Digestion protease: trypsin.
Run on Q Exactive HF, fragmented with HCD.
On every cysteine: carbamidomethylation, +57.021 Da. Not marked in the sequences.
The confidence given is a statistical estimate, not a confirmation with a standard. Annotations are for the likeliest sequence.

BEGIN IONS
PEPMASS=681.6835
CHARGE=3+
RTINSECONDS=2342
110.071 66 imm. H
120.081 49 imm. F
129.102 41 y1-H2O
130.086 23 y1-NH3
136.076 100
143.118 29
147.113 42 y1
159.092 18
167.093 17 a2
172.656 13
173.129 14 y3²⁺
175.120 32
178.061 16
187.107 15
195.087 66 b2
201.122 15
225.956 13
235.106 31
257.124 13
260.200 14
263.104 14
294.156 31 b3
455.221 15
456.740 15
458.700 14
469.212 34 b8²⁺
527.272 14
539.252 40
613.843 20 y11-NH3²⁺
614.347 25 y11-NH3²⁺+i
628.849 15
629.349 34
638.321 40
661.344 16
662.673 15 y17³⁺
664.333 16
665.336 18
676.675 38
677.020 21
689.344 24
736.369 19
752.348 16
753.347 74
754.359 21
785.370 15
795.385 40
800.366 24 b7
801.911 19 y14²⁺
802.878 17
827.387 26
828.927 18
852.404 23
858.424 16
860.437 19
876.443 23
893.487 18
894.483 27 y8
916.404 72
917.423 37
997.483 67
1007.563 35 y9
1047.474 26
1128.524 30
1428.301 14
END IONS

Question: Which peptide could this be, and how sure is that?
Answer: GHVFEETHVIGTPM(ox)FVVK, probability 0.99